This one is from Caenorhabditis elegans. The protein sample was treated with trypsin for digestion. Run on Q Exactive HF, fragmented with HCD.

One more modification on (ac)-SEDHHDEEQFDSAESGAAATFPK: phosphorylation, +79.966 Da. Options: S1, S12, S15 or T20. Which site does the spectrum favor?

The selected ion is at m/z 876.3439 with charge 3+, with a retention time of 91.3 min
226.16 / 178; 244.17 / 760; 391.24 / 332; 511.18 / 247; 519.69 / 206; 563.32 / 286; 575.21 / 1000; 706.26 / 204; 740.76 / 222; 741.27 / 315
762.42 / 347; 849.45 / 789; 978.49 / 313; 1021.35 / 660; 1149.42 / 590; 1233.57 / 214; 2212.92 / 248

A modification at S12 accounts for y9 at 849.45 and y10 at 978.49, whereas one at S15 does not. y8 at 762.42, y9 at 849.45 and y10 at 978.49 can be matched with the modification on S12, but not with it on T20. b9++ at 575.21, b8 at 1021.35 and b9 at 1149.42 will fit S12 but will not fit S1. Answer: S12 ((ac)-SEDHHDEEQFDS(ph)AESGAAATFPK).

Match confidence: 0.99
Peak identities: 226.16 = y2-H2O, 244.17 = y2, 391.24 = y3, 511.18 = b4, 563.32 = y5, 575.21 = b9++, 706.26 = b11++, 740.76 = b12-H3PO4++, 741.27 = b12-H3PO4++ M+1, 762.42 = y8, 849.45 = y9, 978.49 = y10, 1021.35 = b8, 1149.42 = b9, 1233.57 = y13-H3PO4